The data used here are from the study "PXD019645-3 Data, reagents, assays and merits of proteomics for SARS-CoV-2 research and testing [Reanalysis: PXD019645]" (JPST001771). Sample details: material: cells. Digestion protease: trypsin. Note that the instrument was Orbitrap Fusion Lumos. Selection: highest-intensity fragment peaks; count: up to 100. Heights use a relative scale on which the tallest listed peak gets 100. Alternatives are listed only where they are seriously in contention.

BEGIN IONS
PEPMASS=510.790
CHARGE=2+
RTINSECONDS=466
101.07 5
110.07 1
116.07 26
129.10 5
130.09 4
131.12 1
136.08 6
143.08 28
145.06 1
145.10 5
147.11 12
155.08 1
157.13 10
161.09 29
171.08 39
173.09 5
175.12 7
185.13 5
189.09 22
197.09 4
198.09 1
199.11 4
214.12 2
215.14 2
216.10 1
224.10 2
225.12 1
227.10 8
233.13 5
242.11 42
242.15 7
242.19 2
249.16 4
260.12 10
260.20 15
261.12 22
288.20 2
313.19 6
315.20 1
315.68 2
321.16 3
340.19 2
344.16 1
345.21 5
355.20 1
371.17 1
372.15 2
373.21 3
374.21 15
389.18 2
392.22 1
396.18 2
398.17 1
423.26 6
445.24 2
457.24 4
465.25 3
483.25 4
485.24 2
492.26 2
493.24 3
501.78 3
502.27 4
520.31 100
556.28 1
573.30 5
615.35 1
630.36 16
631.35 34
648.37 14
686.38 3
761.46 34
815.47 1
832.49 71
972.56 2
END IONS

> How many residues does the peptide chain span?
9 residues long.

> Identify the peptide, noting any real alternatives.
STALQPYIK [99%]

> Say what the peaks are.
Q immonium (101.07), y1-H2O (129.10), y1-NH3 (130.09), Y immonium (136.08), internal TA-CO (145.10), y1 (147.11), internal TA-H2O (155.08), internal AL-CO (157.13), a2 (161.09), b2-H2O (171.08), internal TA (173.09), internal AL (185.13), b2 (189.09), internal PY-CO (233.13), b3-H2O (242.11), internal LQ (242.15), y2-H2O (242.19), b3 (260.12), y2 (260.20), internal PY (261.12), internal ALQ (313.19), a4 (345.21), b4-H2O (355.20), b4 (373.21), internal PYI (374.21), internal QPY (389.18), y3 (423.26), b5-H2O (483.25), parent-H2O++ (501.78), parent-NH3++ (502.27), y4 (520.31), y5-NH3 (631.35), y5 (648.37), y6 (761.46), y7 (832.49)

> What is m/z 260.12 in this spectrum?
The signal at m/z 260.12 corresponds to b3, namely the first 3 residues (STA), charge 1+.